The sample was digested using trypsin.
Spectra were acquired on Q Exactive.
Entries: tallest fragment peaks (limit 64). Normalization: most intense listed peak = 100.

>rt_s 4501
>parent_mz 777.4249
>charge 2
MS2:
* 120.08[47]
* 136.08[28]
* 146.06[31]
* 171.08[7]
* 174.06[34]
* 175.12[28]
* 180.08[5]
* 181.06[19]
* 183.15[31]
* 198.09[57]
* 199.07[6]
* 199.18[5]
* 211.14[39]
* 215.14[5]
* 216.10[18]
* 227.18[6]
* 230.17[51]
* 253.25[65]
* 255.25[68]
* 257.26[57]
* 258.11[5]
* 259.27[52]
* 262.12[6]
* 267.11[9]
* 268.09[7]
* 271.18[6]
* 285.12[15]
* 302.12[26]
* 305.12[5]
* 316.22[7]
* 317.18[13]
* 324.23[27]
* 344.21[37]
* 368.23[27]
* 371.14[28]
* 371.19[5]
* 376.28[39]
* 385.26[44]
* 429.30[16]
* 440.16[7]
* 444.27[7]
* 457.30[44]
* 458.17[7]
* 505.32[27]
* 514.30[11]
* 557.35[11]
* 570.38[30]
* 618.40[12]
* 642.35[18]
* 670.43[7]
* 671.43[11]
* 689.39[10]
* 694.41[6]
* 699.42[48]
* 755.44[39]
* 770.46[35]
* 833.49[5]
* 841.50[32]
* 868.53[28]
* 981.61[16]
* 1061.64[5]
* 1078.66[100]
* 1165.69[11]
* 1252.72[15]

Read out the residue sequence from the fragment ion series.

The precursor ion (m/z 777.4249, charge 2+) has a neutral mass of 1552.835 Da.

The y series goes from the C-terminus, and its starting value is water plus a proton (19.018):
y1 175.12: +156.10 = R
y3 385.26: +210.14 = possibly L/I + P
y4 514.30: +129.04 = E
y5 642.35: +128.05 = Q
y6 755.44: +113.09 = L/I
y7 868.53: +113.09 = L/I
y8 981.61: +113.08 = L/I
y9 1078.66: +97.05 = P
y10 1165.69: +87.03 = S
y11 1252.72: +87.03 = S
Delta (MH+ - last y): 301.12 = possibly D + W

Take a proton (1.007) as the start and read the b series from the N-terminus:
b1 174.06: +173.05 = M with the terminal +42.01
b2 302.12: +128.06 = Q

That gives [Acetyl]-MQSSPLLLQE(210.14 Da)R; these steps do not settle the rest. Read L as L or I.

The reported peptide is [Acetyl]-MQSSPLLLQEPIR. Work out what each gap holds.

PI weighs 210.137, for the gap of 210.14.
Its calculated mass is 1552.828 Da, and the precursor gives 1552.835.

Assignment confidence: 99%
Interpreted peaks:
146.06 → a1
174.06 → b1
175.12 → y1
271.18 → y2-NH3
302.12 → b2
324.23 → internal PLL
368.23 → y3-NH3
371.14 → b3-H2O
371.19 → internal LQE
385.26 → y3
458.17 → b4-H2O
514.30 → y4
642.35 → y5
694.41 → internal PLLLQE
755.44 → y6
868.53 → y7
981.61 → y8
1061.64 → y9-NH3
1078.66 → y9
1165.69 → y10
1252.72 → y11